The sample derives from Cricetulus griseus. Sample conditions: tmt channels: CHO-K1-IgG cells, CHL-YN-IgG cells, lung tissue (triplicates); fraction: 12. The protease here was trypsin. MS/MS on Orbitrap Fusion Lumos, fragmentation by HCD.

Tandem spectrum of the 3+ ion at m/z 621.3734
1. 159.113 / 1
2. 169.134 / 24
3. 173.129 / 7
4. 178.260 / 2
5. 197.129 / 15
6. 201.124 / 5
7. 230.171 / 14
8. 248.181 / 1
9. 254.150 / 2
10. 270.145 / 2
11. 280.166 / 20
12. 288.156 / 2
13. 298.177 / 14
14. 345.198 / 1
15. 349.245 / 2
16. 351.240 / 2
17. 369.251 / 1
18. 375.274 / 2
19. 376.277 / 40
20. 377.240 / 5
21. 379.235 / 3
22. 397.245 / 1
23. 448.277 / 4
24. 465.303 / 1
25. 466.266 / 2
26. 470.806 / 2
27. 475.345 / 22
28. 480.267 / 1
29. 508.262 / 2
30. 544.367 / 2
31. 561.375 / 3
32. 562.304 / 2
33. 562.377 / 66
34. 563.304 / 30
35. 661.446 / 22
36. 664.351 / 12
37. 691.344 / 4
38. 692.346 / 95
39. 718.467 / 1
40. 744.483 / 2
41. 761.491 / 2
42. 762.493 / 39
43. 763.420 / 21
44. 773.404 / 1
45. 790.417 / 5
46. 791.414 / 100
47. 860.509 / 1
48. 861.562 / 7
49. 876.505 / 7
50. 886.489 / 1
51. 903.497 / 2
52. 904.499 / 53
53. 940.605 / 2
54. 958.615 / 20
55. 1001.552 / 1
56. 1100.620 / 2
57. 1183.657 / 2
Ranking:
1) (+229.16)-FADEVIPVTVSVK(+229.16) (very high, 99%)
Chemical formula: C81[13C]8H146N16[15N]2O24
Theoretical neutral mass: 1861.0966 Da
Matched intensity: 94%
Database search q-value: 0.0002
Species: Cricetulus griseus
Labelled peaks:
- y1 +K(+229.16), 376.28
- y2 +V, 475.35
- y3 +S, 562.38
- y4 +V, 661.45
- y5 +T, 762.49
- y6 +V, 861.56
- y7 +P, 958.62
- b1 +(+229.16)-F, 377.24
- b2 +A, 448.28
- b3 +D, 563.30
- b4 +E, 692.35
- b5 +V, 791.41
- b6 +I, 904.50
- b7 +P, 1001.55
- b8 +V, 1100.62
- y3-H2O, 544.37
- y5-H2O, 744.48
- y7-H2O, 940.61
- y7-H2O^2, 470.81
- b5-H2O, 773.40
- b6-H2O, 886.49
- b9-H2O, 1183.66
- a1, 349.25
- a4, 664.35
- a5, 763.42
- a6, 876.51
- internal-PV-CO, 169.13
- internal-VT-CO, 173.13
- internal-PV, 197.13
- internal-VT, 201.12
- internal-TVS-H2O, 270.15
- internal-PVT-H2O, 280.17
- internal-TVS, 288.16
- internal-PVT, 298.18
- internal-PVTV, 397.25
- intact tag, 230.17